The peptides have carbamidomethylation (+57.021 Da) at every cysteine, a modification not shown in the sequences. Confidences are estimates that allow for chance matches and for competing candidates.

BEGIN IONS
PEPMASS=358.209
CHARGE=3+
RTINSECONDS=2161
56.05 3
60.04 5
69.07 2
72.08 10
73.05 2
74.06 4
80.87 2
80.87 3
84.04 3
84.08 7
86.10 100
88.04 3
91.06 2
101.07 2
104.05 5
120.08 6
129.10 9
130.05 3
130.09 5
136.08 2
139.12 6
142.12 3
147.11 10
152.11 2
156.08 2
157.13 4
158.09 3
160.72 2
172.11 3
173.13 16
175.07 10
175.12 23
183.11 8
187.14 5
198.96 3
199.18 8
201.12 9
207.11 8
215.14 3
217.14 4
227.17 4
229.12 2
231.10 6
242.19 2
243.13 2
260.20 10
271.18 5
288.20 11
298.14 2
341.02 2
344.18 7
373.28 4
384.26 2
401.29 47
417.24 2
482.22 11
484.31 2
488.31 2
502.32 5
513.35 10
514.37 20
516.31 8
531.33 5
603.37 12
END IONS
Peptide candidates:
1) EERRELLK (confidence 85%)
Elemental formula: C45H81N15O15; Monoisotopic mass: 1071.6037 Da; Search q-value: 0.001; Protein: EF-hand domain-containing protein (A0A3Q0KQZ2); Protein positions: 286-293; Protein's organism: Schistosoma mansoni; Observed mass: 1071.605 Da
Peak annotations: 74.06 = y1++, 84.04 = Imm-E-H2O, 84.08 = Imm-K-NH3, 86.10 = Imm-L/I, 129.10 = y1-H2O, 130.09 = y1-NH3, 147.11 = y1, 187.14 = y3++, 231.10 = a2, 242.19 = y2-H2O, 260.20 = y2, 373.28 = y3, 484.31 = y4-H2O, 502.32 = y4

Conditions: Sample origin: Schistosoma mansoni. Sample details: material: esophageal fragment of adult worm; time: adult, 45 days after mouse infection. Protein cleavage by trypsin. Instrument = Q Exactive HF.